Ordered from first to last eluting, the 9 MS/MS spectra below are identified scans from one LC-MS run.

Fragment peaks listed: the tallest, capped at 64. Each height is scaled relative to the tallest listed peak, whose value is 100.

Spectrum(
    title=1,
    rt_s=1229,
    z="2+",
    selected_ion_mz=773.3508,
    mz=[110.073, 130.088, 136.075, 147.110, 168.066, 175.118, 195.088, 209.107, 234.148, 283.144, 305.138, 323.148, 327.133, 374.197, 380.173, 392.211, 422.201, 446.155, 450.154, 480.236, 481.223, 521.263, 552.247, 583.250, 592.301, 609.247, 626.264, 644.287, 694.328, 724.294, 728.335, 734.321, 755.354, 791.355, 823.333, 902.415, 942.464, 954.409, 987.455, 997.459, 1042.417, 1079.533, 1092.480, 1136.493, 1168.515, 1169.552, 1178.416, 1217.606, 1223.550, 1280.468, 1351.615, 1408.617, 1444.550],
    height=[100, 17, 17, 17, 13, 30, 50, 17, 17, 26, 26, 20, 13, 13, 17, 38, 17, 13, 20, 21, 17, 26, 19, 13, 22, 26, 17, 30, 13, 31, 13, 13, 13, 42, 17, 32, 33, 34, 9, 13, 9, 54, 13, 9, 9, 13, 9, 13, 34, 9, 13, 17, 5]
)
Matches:
1) HGQGTYFYAETGSK	confident, 99%
Mods: none
Error: -1.6 ppm
Precursor neutral mass: 1544.687 Da
Labelled peaks: 110.073 (H immonium), 195.088 (b2), 791.355 (b7), 392.211 (y4), 954.409 (b8), 1223.550 (y11), 902.415 (y8), 644.287 (b6), 305.138 (b3-H2O), 521.263 (y5), 592.301 (y6), 323.148 (b3), 130.088 (y1-NH3), 136.075 (Y immonium), 147.110 (y1), 234.148 (y2), 380.173 (b4), 481.223 (b5), 626.264 (b6-H2O), 1408.617 (y13), 1351.615 (y12), 374.197 (y4-H2O), 755.354 (y7), 1136.493 (b10-H2O)

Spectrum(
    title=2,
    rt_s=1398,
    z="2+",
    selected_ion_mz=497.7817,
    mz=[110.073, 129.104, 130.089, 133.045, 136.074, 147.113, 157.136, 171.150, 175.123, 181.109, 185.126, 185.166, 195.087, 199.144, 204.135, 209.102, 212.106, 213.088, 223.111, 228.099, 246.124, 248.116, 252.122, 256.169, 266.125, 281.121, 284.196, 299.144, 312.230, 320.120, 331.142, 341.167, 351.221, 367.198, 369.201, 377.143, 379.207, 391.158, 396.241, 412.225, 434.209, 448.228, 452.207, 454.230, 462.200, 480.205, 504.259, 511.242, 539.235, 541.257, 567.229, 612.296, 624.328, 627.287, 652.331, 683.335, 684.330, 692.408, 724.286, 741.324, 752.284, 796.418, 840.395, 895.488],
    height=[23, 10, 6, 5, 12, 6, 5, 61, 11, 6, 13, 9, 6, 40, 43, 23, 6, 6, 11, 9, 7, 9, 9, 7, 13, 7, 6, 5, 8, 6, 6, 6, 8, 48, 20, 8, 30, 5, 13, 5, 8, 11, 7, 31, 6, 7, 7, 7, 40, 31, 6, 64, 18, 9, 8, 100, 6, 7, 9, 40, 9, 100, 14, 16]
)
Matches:
1) VVIAASSYGK	confident, 99%
Mods: none
Error: -0.7 ppm
Precursor neutral mass: 993.549 Da
Labelled peaks: 683.335 (y7), 796.418 (y8), 612.296 (y6), 171.150 (a2), 367.198 (y3), 204.135 (y2), 199.144 (b2), 541.257 (y5), 454.230 (y4), 895.488 (y9), 136.074 (Y immonium), 312.230 (b3), 147.113 (y1), 284.196 (internal VIA)

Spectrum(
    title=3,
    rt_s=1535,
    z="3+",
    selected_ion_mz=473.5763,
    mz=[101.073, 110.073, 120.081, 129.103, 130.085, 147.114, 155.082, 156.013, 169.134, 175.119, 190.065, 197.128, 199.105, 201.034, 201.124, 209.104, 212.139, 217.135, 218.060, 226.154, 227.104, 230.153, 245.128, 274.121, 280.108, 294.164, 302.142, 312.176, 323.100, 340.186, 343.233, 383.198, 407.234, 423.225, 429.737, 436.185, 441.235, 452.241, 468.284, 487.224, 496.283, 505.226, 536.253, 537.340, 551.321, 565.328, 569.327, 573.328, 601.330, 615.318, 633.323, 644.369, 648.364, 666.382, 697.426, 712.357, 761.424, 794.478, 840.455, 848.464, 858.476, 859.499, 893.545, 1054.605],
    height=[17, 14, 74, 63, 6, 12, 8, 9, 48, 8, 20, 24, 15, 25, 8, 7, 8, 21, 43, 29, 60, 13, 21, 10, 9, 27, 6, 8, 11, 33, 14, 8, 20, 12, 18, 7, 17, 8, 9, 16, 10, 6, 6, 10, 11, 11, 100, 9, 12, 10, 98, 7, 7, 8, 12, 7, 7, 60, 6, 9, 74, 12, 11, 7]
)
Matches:
1) GC[+57.0215]FPVPKPEIM[+15.9949]K	confident, 99%
Mods: carbamidomethylation on C2 and oxidation on M11
Error: -1.9 ppm
Precursor neutral mass: 1417.707 Da
Labelled peaks: 569.327 (y5-CH4SO), 633.323 (y5), 858.476 (y7), 120.081 (F immonium), 129.103 (y1-H2O), 794.478 (y7-CH4SO), 218.060 (b2), 340.186 (internal PEI), 407.234 (y3), 190.065 (a2), 429.737 (y7^2), 487.224 (internal PEIM[+15.9949]), 343.233 (y3-CH4SO), 230.153 (y2-CH4SO), 697.426 (y6-CH4SO), 601.330 (y10^2), 147.114 (y1), 893.545 (y8-CH4SO), 615.318 (y5-H2O), 468.284 (internal KPEI), 1054.605 (y9), 761.424 (y6), 840.455 (y7-H2O), 130.085 (y1-NH3)

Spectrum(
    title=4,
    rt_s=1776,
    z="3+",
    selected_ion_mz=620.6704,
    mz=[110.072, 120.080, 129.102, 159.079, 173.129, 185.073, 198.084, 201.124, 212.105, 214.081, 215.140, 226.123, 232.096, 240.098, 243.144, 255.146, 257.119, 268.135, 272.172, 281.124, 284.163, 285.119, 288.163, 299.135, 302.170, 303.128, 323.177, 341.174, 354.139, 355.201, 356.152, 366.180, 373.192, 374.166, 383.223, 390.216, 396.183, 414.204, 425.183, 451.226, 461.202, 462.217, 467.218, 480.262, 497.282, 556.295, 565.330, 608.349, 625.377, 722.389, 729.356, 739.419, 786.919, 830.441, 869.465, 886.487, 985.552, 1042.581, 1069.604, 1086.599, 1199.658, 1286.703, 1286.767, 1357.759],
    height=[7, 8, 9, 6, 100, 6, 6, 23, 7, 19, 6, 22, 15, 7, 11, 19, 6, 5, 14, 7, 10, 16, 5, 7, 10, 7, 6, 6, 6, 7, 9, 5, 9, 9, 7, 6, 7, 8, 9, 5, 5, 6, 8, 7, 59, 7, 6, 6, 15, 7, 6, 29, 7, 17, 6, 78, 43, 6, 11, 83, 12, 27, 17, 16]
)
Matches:
1) SLSGSAASITVFNKPQPR	confident, 99%
Mods: none
Error: -0.4 ppm
Precursor neutral mass: 1858.989 Da
Labelled peaks: 173.129 (a2), 1086.599 (y9), 886.487 (y7), 497.282 (y4), 985.552 (y8), 739.419 (y6), 1286.703 (y11), 201.124 (b2), 255.146 (y2-NH3), 830.441 (y16^2), 1357.759 (y12), 625.377 (y5), 272.172 (y2), 243.144 (internal NK), 302.170 (internal SIT), 120.080 (F immonium), 414.204 (b5-H2O), 303.128 (internal SGSA), 722.389 (y6-NH3), 480.262 (y4-NH3), 786.919 (y15^2), 869.465 (y7-NH3), 608.349 (y5-NH3), 215.140 (internal IT)

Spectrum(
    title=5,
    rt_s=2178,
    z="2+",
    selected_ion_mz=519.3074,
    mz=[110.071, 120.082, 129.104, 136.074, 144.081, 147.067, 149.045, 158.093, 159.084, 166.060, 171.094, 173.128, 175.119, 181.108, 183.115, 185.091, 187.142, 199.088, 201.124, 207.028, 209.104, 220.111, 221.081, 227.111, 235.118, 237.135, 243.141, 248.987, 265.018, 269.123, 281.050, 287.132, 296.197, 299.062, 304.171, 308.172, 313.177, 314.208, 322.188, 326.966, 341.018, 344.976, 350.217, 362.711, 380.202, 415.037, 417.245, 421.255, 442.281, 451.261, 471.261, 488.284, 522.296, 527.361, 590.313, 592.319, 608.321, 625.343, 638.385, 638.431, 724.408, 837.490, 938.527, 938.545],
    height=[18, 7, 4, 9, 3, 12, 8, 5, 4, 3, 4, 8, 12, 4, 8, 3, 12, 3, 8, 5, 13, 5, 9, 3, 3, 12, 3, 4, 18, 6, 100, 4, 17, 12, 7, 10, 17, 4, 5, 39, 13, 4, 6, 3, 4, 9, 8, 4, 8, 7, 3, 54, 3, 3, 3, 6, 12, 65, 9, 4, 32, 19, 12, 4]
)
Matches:
1) ISLHAIDLR	fairly confident, 95%
Mods: none
Error: -2.6 ppm
Organism: Oryctolagus cuniculus
Precursor neutral mass: 1036.600 Da
Labelled peaks: 724.408 (y6), 837.490 (y7), 110.071 (H immonium), 296.197 (b3-H2O), 175.119 (y1), 183.115 (b2-H2O), 201.124 (b2), 173.128 (a2), 451.261 (b4), 158.093 (y1-NH3), 314.208 (b3), 362.711 (y6^2), 522.296 (b5)

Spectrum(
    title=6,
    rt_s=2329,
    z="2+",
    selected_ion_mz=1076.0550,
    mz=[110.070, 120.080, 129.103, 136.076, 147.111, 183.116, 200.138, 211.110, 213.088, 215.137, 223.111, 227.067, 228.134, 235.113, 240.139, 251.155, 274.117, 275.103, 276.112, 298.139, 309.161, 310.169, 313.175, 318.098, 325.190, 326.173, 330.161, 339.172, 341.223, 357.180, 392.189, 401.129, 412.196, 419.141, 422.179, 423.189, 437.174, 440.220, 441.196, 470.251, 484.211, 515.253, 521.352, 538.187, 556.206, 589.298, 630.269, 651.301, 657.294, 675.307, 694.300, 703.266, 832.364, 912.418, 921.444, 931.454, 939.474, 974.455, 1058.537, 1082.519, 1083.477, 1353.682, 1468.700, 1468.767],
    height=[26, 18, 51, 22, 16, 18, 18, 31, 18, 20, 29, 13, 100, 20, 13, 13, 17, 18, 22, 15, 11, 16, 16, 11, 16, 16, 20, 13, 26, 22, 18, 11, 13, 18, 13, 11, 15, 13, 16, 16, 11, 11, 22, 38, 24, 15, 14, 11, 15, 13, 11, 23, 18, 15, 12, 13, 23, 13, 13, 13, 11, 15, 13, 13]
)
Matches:
1) LNLETIDYLHTSDDFKVK	fairly confident, 90%
Mods: none
Error: +2.7 ppm
Organism: Oryctolagus cuniculus
Precursor neutral mass: 2150.095 Da
Labelled peaks: 228.134 (b2), 129.103 (y1-H2O), 211.110 (b2-NH3), 110.070 (H immonium), 341.223 (b3), 939.474 (y8), 521.352 (y4), 136.076 (Y immonium), 200.138 (a2), 419.141 (internal TSDD), 120.080 (F immonium), 147.111 (y1), 1058.537 (b9-NH3)

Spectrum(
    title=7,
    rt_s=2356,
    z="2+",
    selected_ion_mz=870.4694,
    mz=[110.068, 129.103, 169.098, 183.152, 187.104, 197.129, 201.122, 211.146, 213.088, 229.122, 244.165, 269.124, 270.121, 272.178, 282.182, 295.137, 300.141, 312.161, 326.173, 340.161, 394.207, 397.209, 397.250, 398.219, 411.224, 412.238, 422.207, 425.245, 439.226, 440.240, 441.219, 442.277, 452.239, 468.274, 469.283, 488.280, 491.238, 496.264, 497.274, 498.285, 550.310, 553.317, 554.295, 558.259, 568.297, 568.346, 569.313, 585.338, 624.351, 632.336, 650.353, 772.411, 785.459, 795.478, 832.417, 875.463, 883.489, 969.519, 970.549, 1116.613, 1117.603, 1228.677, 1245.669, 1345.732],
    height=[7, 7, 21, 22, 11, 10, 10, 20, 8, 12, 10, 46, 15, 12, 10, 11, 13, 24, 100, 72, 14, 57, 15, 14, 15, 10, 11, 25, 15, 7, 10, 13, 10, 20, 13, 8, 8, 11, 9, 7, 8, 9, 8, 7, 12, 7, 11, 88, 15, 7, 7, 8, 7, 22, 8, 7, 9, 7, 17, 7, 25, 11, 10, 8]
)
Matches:
1) APLDVQFSSPLPGNAVK	confident, 99%
Mods: none
Error: -0.7 ppm
Organism: Oryctolagus cuniculus
Precursor neutral mass: 1738.924 Da
Labelled peaks: 326.173 (internal PLD), 585.338 (y6), 340.161 (internal PGNA), 397.209 (b4), 269.124 (internal PGN), 795.478 (y8), 169.098 (b2), 282.182 (b3), 488.280 (y5), 129.103 (y1-H2O), 1116.613 (y11)

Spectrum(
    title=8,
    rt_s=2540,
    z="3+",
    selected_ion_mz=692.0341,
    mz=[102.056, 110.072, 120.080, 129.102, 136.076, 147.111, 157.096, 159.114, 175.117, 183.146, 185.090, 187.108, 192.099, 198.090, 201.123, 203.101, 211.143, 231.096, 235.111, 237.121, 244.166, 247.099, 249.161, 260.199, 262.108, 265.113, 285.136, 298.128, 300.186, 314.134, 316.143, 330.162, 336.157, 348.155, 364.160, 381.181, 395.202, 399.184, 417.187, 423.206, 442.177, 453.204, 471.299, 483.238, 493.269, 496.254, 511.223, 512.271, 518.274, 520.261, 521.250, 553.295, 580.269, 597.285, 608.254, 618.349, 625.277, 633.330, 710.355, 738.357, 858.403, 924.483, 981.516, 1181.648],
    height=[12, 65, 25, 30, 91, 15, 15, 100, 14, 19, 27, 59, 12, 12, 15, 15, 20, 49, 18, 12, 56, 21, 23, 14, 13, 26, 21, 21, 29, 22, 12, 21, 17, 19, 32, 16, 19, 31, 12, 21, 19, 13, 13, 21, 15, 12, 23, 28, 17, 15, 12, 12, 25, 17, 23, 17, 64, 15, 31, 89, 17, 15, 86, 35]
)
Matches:
1) SVLYTTEVSLPEHFNIPK	fairly confident, 90%
Mods: none
Error: +1.1 ppm
Precursor neutral mass: 2073.080 Da
Labelled peaks: 159.114 (a2), 136.076 (Y immonium), 738.357 (internal PEHFNI), 981.516 (y8), 110.072 (H immonium), 625.277 (internal PEHFN), 187.108 (b2), 244.166 (y2), 1181.648 (y10), 364.160 (internal PEH), 129.102 (y1-H2O), 300.186 (b3), 120.080 (F immonium), 618.349 (y5), 147.111 (y1), 471.299 (y4), 102.056 (E immonium)

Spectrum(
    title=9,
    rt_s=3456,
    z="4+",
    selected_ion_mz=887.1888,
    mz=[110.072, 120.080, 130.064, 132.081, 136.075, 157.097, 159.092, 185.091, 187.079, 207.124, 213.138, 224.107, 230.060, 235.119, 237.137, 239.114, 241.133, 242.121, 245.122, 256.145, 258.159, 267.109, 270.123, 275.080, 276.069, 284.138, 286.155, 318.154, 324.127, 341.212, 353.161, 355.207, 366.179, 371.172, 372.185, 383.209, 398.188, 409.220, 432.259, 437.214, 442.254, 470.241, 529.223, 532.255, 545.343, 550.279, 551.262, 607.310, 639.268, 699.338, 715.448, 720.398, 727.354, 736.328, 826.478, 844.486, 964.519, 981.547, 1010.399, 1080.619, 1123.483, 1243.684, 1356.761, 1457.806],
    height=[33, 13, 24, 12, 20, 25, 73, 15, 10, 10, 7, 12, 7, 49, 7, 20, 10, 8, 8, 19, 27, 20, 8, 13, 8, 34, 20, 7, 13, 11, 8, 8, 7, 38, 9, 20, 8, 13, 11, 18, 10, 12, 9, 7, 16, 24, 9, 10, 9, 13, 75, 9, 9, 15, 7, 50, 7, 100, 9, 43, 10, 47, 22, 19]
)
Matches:
1) SPWVFYPHTVDADC[+57.0215]NLWTIYVHEGILGISR	fairly confident, 90%
Mods: carbamidomethylation on C14
Error: +0.6 ppm
Organism: Oryctolagus cuniculus
Precursor neutral mass: 3544.726 Da
Labelled peaks: 981.547 (y9), 715.448 (y7), 159.092 (W immonium), 844.486 (y8), 235.119 (internal PH), 1243.684 (y11), 1080.619 (y10), 371.172 (b3), 284.138 (internal PW), 110.072 (H immonium), 258.159 (internal WV-CO), 157.097 (a2), 1356.761 (y12), 286.155 (internal WV), 239.114 (internal HT), 383.209 (internal PWV), 136.075 (Y immonium), 267.109 (internal HE), 256.145 (internal PW-CO), 1457.806 (y13), 437.214 (internal HEGI), 545.343 (y5), 185.091 (b2), 275.080 (internal C[+57.0215]N), 120.080 (F immonium), 470.241 (b4), 432.259 (y4), 207.124 (internal PH-CO), 720.398 (y13-H2O^2), 245.122 (y2-NH3), 353.161 (b3-H2O), 366.179 (internal VHE), 237.137 (internal VH), 826.478 (y8-H2O), 964.519 (y9-NH3)

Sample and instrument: Biological source: Oryctolagus cuniculus cuniculus. The proteins underwent trypsin digestion. Analysis was carried out on TripleTOF 5600.